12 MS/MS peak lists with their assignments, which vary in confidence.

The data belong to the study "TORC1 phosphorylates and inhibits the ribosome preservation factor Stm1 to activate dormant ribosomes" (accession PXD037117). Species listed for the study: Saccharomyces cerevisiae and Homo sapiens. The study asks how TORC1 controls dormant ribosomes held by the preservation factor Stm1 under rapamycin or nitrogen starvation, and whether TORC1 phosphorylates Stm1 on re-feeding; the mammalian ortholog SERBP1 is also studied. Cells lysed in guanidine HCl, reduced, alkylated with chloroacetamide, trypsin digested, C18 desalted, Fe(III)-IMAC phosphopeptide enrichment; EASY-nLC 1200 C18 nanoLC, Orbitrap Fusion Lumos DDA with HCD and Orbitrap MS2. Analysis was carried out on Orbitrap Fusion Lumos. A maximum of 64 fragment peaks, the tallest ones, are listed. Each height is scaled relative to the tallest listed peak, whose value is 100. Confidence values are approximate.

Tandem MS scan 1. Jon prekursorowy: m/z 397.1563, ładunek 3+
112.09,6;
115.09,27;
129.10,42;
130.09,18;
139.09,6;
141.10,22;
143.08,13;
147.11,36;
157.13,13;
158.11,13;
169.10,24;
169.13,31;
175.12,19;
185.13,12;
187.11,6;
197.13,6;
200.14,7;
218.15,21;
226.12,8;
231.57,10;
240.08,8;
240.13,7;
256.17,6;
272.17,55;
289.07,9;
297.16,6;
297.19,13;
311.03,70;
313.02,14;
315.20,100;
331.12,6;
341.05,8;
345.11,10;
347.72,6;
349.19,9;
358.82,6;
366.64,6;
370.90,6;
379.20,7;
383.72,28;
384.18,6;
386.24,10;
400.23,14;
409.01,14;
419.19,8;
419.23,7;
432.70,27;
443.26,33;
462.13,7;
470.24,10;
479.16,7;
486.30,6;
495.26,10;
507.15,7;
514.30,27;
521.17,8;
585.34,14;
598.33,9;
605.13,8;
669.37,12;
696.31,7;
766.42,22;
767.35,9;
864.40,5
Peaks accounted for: nothing assigned
Plausible peptides: not identified

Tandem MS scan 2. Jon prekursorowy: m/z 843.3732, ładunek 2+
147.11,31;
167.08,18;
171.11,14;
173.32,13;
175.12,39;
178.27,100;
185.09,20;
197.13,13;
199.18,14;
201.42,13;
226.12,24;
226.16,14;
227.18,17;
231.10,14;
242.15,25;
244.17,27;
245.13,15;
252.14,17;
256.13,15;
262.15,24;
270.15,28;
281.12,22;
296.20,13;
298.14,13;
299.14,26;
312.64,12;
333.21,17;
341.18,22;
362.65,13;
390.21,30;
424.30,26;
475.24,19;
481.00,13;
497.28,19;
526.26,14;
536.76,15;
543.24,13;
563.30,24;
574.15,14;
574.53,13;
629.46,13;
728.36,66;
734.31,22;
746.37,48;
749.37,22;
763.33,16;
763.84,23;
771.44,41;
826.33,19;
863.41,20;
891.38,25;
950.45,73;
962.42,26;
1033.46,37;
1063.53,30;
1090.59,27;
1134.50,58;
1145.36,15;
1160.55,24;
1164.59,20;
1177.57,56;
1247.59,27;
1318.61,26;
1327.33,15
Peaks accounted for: 175.12 [y_1 +R] | 390.21 [y_4 +GTG] | 891.38 [y_9] | 962.42 [y_10 +A] | 1033.46 [y_11 +A] | 1134.50 [y_12 +T] | 1247.59 [y_13 +L] | 270.15 [b_3-H3PO4] | 341.18 [b_4-H3PO4]
Plausible peptides:
1) S[Phospho]TVALTAAGEAEDGTGR: 85%
2) ST[Phospho]VALTAAGEAEDGTGR: 10%
Formula: C64H109N20O31P
Precursor error: +0.8 ppm

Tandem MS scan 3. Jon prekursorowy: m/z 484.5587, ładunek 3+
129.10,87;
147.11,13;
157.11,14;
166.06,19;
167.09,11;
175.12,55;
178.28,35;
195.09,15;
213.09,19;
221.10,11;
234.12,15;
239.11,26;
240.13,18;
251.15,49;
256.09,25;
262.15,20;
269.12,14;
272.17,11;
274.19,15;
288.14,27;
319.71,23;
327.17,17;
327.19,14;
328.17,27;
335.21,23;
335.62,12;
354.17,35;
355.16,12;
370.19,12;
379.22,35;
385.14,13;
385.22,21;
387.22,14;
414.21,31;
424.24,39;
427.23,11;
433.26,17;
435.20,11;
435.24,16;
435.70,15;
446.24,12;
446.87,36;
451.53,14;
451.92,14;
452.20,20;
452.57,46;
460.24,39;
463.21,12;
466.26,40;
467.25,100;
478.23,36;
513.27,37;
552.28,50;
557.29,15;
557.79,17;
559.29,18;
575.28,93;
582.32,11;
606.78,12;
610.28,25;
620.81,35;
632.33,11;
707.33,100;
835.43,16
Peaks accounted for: 175.12 [y_1 +R] | 463.21 [y_3 +QC[Carbamidomethyl]] | 610.28 [y_4 +F] | 707.33 [y_5 +P] | 354.17 [y_5(2+)] | 835.43 [y_6 +K] | 446.87 [y_10(3+)] | 251.15 [b_2 +IH] | 157.11 [y_1-H2O] | 552.28 [y_9-H3PO4(2+)] | 620.81 [y_10-H3PO4(2+)] | 446.24 [b_8-H3PO4(2+)]
Plausible peptides:
1) IHT[Phospho]GQKPFQC[Carbamidomethyl]R: 99%
Formula: C59H95N20O19PS
Precursor error: +0.1 ppm

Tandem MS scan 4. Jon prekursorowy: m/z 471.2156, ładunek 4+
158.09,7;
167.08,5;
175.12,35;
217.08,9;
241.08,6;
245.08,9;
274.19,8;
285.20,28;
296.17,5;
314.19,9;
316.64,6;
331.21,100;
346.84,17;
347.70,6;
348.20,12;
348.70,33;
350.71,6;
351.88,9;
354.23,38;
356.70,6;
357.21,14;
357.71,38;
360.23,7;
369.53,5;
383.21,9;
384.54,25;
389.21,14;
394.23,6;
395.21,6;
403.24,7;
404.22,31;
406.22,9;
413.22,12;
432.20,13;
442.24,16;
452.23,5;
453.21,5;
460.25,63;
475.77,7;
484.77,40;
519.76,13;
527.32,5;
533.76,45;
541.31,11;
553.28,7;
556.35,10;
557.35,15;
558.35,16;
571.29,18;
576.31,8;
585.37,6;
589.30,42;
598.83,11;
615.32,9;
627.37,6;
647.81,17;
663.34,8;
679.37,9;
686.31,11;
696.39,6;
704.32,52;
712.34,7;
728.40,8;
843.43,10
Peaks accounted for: nothing assigned
Plausible peptides: unassigned

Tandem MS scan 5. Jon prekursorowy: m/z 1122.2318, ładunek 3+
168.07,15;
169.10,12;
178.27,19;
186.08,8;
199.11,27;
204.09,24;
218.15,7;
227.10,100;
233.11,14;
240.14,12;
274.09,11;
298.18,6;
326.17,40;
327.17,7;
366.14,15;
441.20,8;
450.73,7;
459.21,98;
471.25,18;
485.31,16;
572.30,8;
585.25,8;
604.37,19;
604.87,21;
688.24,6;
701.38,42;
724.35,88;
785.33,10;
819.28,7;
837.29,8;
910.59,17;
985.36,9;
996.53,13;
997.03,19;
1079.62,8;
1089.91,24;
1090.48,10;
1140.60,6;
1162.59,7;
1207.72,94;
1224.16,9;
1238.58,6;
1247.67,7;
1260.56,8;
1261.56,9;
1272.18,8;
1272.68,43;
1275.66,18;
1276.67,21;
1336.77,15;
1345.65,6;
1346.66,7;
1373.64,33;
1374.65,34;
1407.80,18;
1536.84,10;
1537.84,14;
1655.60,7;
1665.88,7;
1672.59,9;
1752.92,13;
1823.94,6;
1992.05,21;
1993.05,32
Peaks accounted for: nothing assigned
Plausible peptides: unknown

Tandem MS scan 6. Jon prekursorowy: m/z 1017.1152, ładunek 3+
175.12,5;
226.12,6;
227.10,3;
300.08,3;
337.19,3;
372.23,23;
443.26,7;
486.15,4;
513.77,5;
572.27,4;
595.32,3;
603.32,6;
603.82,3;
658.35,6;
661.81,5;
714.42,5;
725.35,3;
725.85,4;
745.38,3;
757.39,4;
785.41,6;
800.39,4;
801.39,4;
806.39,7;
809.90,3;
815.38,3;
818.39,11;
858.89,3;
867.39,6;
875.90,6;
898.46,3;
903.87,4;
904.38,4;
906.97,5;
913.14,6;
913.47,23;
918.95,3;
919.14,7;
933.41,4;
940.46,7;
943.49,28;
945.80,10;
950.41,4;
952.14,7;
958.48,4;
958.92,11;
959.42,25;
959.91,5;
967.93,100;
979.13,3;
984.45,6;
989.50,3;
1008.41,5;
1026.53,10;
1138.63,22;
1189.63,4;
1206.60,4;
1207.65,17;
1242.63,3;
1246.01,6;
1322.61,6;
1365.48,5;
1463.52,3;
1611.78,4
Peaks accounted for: nothing assigned
Plausible peptides: no reliable match

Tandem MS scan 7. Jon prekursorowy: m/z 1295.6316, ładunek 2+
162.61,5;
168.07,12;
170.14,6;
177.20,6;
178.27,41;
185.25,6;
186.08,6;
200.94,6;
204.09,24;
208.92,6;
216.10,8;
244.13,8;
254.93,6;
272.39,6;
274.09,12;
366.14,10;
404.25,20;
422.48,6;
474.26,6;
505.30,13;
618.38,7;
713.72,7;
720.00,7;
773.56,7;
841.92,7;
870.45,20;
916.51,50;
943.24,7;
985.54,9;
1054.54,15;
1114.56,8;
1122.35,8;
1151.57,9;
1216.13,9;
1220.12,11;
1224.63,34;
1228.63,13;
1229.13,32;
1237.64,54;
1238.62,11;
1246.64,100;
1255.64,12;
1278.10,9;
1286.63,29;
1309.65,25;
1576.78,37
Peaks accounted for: nothing assigned
Plausible peptides: not identified

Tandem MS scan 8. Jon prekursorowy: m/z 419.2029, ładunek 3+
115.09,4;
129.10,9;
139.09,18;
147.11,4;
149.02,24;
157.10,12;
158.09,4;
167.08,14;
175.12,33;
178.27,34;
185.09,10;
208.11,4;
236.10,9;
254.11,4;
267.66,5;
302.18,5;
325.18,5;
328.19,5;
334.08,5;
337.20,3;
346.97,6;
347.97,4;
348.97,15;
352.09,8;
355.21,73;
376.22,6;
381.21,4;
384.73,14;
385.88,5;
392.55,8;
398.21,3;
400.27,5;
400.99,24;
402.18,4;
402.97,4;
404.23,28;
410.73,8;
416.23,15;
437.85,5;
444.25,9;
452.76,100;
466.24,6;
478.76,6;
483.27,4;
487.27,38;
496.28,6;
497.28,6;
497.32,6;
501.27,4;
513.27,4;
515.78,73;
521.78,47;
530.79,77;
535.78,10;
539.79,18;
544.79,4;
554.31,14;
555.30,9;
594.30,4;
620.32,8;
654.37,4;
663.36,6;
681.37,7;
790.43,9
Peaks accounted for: 175.12 [y_1 +R] | 497.28 [y_5] | 554.31 [y_6 +G] | 404.23 [y_8(2+) +PR] | 452.76 [y_9(2+) +P] | 302.18 [y_9(3+)] | 185.09 [b_2 +PS] | 352.09 [b_3 +S[Phospho]] | 158.09 [y_1-NH3] | 790.43 [y_8-NH3] | 444.25 [y_9-NH3(2+)] | 487.27 [y_10-H3PO4(2+)] | 530.79 [y_11-H3PO4(2+)] | 167.08 [b_2-H2O] | 254.11 [b_3-H3PO4] | 334.08 [b_3-H2O] | 157.10 [a_2] | 555.30 [y_6+i]
Plausible peptides:
1) PSS[Phospho]PPRGPGPAR: 95%
Formula: C50H83N18O18P
Precursor error: -0.1 ppm

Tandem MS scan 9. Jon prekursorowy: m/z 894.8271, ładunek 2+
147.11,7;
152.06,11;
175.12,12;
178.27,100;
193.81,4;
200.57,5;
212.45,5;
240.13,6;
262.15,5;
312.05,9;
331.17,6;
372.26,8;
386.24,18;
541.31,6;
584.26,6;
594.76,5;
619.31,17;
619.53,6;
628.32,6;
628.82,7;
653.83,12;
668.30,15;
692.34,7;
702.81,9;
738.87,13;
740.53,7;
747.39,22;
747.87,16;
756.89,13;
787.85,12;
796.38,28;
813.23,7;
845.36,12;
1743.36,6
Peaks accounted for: nothing assigned
Plausible peptides: unidentified

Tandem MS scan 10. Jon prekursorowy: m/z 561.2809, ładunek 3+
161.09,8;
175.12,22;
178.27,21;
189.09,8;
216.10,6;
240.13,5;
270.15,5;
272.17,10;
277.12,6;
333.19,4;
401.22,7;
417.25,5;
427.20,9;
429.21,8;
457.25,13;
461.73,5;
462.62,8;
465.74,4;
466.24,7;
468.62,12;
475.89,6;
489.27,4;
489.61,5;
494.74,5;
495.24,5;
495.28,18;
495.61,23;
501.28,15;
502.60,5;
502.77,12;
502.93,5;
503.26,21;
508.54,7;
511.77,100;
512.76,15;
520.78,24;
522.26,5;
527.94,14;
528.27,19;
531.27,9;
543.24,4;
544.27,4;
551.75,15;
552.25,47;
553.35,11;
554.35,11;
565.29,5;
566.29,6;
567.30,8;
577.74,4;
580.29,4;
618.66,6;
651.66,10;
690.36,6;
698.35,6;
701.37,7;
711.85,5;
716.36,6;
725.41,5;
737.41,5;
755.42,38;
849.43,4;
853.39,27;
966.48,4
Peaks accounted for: nothing assigned
Plausible peptides: unidentified

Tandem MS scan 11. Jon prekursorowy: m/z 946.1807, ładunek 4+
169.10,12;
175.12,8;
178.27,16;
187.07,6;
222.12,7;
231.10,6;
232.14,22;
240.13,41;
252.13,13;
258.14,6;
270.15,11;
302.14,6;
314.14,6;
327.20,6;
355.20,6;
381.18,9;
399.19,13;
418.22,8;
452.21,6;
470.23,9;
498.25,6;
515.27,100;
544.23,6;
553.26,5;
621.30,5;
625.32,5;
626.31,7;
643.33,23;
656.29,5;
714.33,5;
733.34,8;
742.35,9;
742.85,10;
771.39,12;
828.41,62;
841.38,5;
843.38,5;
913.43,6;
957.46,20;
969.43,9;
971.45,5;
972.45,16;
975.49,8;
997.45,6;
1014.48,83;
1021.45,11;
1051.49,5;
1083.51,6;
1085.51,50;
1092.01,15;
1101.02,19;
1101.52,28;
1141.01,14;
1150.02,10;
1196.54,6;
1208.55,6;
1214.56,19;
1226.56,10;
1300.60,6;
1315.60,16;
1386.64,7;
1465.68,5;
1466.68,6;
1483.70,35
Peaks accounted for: 175.12 [y_1 +R] | 232.14 [y_2 +G] | 418.22 [y_3 +W] | 515.27 [y_4 +P] | 643.33 [y_5 +Q] | 771.39 [y_6 +Q] | 828.41 [y_7 +G] | 957.46 [y_8 +E] | 1014.48 [y_9 +G] | 1085.51 [y_10 +A] | 1214.56 [y_11 +E] | 1315.60 [y_12 +T] | 1386.64 [y_13 +A] | 1483.70 [y_14 +P] | 742.35 [y_14(2+)] | 258.14 [b_2 +EK] | 355.20 [b_3 +P] | 1021.45 [b_18(2+)] | 1150.02 [b_21(2+) +SAV] | 498.25 [y_4-NH3] | 626.31 [y_5-NH3] | 470.23 [y_8-H2O(2+)] | 997.45 [y_9-NH3] | 1196.54 [y_11-H2O] | 1465.68 [y_14-H2O] | 1466.68 [y_14-NH3] | 733.34 [y_14-H2O(2+)] | 240.13 [b_2-H2O] | 169.10 [b_3-H2O(2+)] | 553.26 [b_5-H2O] | 1226.56 [b_12-H3PO4] | 972.45 [b_18-H3PO4(2+)] | 1051.49 [b_20-H3PO4(2+)] | 1101.02 [b_21-H3PO4(2+)] | 1141.01 [b_21-H2O(2+)] | 327.20 [a_3] | 187.07 [EG internal] | 231.10 [TE internal] | 252.13 [PAT-H2O internal] | 270.15 [PAT internal] | 302.14 [ATE internal] | 314.14 [PTD internal] | 399.19 [PATE internal] | 544.23 [PTDTE internal] | 621.30 [PEKHE internal] | 742.85 [y_14(2+)+i] | 1101.52 [b_21-H3PO4(2+)+i]
Plausible peptides:
1) EKPTDTEGLEGS[Phospho]PEKHEPSAVPATEAGEGQQPWGR: 85%
2) EKPTDT[Phospho]EGLEGSPEKHEPSAVPATEAGEGQQPWGR: 5%
Formula: C157H242N45O62P
Precursor error: +0.9 ppm

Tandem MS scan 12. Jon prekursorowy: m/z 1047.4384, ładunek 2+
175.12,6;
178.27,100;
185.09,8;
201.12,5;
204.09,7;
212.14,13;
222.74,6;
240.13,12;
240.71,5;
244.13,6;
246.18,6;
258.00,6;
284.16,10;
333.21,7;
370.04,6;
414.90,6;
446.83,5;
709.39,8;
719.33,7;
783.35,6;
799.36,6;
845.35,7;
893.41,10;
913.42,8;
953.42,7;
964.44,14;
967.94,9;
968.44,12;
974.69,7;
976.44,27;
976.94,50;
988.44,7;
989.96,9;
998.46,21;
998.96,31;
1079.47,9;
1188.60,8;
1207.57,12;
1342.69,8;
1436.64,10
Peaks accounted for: 246.18 [y_2 +VK] | 333.21 [y_3 +S] | 893.41 [y_8] | 964.44 [y_9 +A] | 1079.47 [y_10 +D] | 1207.57 [y_11 +K] | 1436.64 [y_13 +ND] | 783.35 [y_14(2+) +E] | 913.42 [y_16(2+) +LF] | 284.16 [b_3-H3PO4] | 998.46 [p-H3PO4(2+)] | 998.96 [p-H3PO4(2+)+i]
Plausible peptides:
1) TS[Phospho]LFENDKDAGMENESVK: 55%
2) T[Phospho]SLFENDKDAGMENESVK: 45%